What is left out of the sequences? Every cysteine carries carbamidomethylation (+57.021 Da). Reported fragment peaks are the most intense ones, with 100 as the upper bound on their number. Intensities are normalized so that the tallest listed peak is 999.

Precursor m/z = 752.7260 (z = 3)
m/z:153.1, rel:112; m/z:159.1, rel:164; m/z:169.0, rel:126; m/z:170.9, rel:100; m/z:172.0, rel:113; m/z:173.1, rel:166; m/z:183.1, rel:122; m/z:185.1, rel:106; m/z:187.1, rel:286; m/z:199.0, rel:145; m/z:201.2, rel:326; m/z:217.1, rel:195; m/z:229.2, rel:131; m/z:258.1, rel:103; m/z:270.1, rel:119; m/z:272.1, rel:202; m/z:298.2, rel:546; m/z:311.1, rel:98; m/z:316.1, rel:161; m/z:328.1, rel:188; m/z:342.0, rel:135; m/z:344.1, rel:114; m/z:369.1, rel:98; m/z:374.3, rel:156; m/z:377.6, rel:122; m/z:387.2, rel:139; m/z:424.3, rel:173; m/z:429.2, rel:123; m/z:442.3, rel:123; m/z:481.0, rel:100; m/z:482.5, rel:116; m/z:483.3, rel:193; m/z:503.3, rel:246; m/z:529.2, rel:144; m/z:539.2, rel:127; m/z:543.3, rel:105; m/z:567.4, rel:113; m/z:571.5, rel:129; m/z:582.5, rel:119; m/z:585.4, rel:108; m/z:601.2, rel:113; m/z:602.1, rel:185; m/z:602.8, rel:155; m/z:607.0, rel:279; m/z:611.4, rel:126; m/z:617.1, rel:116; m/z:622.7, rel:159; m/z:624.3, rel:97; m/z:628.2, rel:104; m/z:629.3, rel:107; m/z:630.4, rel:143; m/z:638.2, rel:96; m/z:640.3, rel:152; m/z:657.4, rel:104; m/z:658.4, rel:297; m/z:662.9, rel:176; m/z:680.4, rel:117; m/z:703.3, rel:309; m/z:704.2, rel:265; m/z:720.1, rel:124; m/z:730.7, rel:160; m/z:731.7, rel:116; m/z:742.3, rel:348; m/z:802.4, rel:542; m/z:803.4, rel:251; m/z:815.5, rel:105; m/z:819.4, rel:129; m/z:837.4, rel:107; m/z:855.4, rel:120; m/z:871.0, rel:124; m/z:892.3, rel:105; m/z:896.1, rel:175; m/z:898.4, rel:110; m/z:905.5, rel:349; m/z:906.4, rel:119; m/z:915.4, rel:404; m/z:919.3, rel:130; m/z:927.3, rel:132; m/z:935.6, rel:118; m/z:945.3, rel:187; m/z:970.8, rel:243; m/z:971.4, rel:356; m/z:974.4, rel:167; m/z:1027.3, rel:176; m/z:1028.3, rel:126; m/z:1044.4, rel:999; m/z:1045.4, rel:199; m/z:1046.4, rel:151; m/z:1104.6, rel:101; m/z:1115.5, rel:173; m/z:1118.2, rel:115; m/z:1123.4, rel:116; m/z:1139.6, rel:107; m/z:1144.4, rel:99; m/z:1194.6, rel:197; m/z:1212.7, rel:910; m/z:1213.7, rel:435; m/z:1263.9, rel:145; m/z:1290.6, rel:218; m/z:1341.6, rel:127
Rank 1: DTVAEDADKVPAEIVTVENIK, probability 99%
Modifications: none; Formula: C97H162N24O37; Calculated mass: 2255.1533 Da; Matched intensity: 40%; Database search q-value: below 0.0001; Source protein: Basic membrane protein (HMPREF0389_01008, D6GQN3); Protein's organism: Filifactor alocis
Annotation: 1044.4: y_9 or b_10 | 1212.7: y_11 | 298.2: b_3-18 | 802.4: y_7 | 1213.7: y_11+i | 915.4: y_8 | 971.4: y_18^2 | 703.3: y_6 | 607.0: y_11^2 or b_12^2 | 803.4: y_7+i | 503.3: y_4 | 217.1: b_2 | 945.3: b_9 | 602.1: y_5 | 1115.5: y_10 | 316.1: b_3 | 374.3: y_3 | 199.0: b_2-18 | 387.2: b_4 | 571.5: b_11^2 | 1341.6: b_13 | 871.0: y_16^2 | 935.6: y_17^2 | 898.4: y_8-17 | 369.1: b_4-18

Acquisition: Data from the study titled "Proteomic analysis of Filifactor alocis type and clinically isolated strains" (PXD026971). Material from Filifactor alocis was analysed. The sample: material: cells; medium: fastidious anaerobe agar; time: 3 days; extract: tryptic digest (PreOmics iST). Peptides were generated by digestion with trypsin. Acquisition: HCD on Orbitrap Fusion. Expect fragment mass errors of up to 0.5 m/z.